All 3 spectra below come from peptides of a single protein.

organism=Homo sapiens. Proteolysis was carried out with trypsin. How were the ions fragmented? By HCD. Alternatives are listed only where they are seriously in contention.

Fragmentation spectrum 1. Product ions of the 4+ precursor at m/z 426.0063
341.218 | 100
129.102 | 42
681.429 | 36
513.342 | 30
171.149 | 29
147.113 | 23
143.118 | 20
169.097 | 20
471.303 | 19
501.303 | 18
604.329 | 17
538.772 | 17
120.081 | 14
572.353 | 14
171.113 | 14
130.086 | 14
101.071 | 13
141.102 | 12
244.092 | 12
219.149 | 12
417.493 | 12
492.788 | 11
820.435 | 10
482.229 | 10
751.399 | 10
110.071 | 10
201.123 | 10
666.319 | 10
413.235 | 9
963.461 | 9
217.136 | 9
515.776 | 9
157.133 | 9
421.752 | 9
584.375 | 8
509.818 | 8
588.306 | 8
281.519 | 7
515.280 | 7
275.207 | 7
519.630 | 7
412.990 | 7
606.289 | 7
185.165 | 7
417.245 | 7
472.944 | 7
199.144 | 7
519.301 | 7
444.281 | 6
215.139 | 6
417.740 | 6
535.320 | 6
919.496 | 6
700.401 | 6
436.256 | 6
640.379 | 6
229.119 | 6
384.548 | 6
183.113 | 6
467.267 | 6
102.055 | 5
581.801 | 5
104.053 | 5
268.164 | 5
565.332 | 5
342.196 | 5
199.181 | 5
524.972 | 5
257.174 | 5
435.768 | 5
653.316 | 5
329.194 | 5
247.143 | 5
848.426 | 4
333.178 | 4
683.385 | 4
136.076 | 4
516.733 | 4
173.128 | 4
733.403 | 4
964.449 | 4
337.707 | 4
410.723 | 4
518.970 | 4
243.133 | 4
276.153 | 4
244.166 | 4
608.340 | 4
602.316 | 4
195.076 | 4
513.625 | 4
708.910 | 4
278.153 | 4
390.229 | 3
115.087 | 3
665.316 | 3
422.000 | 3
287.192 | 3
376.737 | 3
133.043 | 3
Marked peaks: 147.113 = y1, 244.166 = y2, 471.303 = y4, 572.353 = y5, 640.379 = y11^2+, 708.910 = y12^2+, 472.944 = y12^3+, 524.972 = y14^3+, 444.281 = b8^2+, 501.303 = b9^2+, 565.332 = b10^2+, 518.970 = b14^3+, 129.102 = y1-H2O, 130.086 = y1-NH3, 683.385 = y6-NH3, 342.196 = y6-NH3^2+, 169.097 = b2-NH3, 268.164 = b3-NH3, 337.707 = b6-NH3^2+, 435.768 = b8-NH3^2+, 492.788 = b9-NH3^2+, 421.752 = parent-NH3^4+, 329.194 = TAR internal, 101.071 = immonium Q, 110.071 = immonium H, 422.000 = parent-NH3^4+ M+1, 519.301 = b14^3+ M+1, 519.630 = b14^3+ M+2
Best candidate: KGVHLRPVNQTARPK
Conf.: 0.99
Also possible: -

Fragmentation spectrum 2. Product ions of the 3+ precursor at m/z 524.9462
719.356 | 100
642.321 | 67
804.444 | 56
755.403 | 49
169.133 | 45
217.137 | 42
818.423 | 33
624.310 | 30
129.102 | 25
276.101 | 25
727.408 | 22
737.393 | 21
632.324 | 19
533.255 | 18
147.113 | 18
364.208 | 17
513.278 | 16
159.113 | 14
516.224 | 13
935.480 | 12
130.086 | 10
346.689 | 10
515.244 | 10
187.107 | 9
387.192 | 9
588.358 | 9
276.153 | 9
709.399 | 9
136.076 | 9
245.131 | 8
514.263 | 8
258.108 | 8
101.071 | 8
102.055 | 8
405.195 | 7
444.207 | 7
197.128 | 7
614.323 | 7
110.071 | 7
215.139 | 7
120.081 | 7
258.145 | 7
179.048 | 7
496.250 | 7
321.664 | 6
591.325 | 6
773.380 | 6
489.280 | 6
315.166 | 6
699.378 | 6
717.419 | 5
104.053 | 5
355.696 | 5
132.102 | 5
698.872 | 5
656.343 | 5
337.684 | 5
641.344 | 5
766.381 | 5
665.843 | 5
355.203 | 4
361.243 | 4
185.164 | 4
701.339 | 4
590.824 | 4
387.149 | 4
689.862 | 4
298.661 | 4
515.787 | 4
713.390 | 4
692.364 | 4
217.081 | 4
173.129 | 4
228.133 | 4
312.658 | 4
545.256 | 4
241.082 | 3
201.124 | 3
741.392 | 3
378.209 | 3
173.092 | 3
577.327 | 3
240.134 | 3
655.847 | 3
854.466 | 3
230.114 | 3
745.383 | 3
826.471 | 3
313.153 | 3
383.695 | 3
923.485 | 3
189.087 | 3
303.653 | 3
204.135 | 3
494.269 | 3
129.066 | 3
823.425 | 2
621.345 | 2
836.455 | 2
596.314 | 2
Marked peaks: 147.113 = y1, 276.153 = y2, 405.195 = y3, 533.255 = y4, 632.324 = y5, 719.356 = y6, 818.423 = y7, 514.263 = b4, 642.321 = b5, 321.664 = b5^2+, 755.403 = b6, 378.209 = b6^2+, 854.466 = b7, 129.102 = y1-H2O, 130.086 = y1-NH3, 258.145 = y2-H2O, 515.244 = y4-H2O, 516.224 = y4-NH3, 701.339 = y6-H2O, 713.390 = y12-H2O^2+, 496.250 = b4-H2O, 624.310 = b5-H2O, 312.658 = b5-H2O^2+, 313.153 = b5-NH3^2+, 737.393 = b6-H2O, 836.455 = b7-H2O, 923.485 = b8-H2O, 102.055 = a1, 215.139 = a2, 614.323 = a5, 727.408 = a6, 826.471 = a7, 159.113 = VS-CO internal, 187.107 = VS internal, 228.133 = VQ internal, 230.114 = QE-CO internal, 258.108 = QE internal, 315.166 = SVQ internal, 387.149 = QEE internal, 444.207 = SVQE internal, 513.278 = LRDQ internal, 101.071 = immonium Q
Best candidate: ELRDQIVSVQEEK
Conf.: 0.99
Also possible: -

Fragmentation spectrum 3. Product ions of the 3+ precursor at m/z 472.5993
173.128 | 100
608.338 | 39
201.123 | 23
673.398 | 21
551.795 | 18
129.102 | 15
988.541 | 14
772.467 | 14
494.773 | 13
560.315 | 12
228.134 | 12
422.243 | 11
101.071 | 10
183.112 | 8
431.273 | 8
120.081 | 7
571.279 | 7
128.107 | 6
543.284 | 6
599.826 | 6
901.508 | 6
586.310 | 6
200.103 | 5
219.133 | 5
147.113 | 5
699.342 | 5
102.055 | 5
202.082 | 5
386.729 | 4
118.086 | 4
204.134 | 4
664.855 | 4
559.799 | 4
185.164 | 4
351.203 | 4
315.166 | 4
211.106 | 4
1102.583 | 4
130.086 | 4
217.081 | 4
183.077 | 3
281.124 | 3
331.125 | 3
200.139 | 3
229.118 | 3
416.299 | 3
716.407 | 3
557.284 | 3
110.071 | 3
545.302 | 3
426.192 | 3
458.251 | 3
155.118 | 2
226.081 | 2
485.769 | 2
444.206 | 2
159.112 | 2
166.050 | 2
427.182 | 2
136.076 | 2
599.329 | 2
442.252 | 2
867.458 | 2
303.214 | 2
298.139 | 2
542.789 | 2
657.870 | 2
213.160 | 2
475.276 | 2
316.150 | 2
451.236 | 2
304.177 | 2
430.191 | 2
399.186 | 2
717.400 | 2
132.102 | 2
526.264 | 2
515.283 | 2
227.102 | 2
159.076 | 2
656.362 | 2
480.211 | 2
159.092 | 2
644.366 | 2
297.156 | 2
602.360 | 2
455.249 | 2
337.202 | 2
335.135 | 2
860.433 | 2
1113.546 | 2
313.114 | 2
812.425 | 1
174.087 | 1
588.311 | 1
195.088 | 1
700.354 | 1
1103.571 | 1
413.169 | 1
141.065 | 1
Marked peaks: 147.113 = y1, 303.214 = y2, 431.273 = y3, 560.315 = y4, 673.398 = y5, 337.202 = y5^2+, 772.467 = y6, 901.508 = y7, 988.541 = y8, 494.773 = y8^2+, 1102.583 = y9, 551.795 = y9^2+, 608.338 = y10^2+, 657.870 = y11^2+, 201.123 = b2, 515.283 = b5, 129.102 = y1-H2O, 130.086 = y1-NH3, 543.284 = y4-NH3, 442.252 = y7-H2O^2+, 485.769 = y8-H2O^2+, 542.789 = y9-H2O^2+, 599.329 = y10-H2O^2+, 599.826 = y10-NH3^2+, 183.112 = b2-H2O, 173.128 = a2, 174.087 = NS-CO internal, 185.164 = VL-CO internal, 200.139 = LN-CO internal, 202.082 = NS internal, 211.106 = EV-H2O internal, 213.160 = VL internal, 217.081 = SE internal, 228.134 = LN internal, 229.118 = EV internal, 297.156 = LNS-H2O internal, 298.139 = SEV-H2O internal, 313.114 = NSE-H2O internal, 315.166 = LNS internal, 316.150 = SEV internal, 331.125 = NSE internal, 430.191 = NSEV internal, 444.206 = LNSE internal, 101.071 = immonium Q, 102.055 = immonium E
Best candidate: TVLNSEVLEQRK
Conf.: 0.99
Also possible: -

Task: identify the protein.
Shootin-1 (SHTN1, A0MZ66).

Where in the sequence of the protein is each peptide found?
ELRDQIVSVQEEK (146-158), TVLNSEVLEQRK (187-198), KGVHLRPVNQTARPK (419-433).

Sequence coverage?
The peptides cover 40 of the 631 residues, i.e. 6%.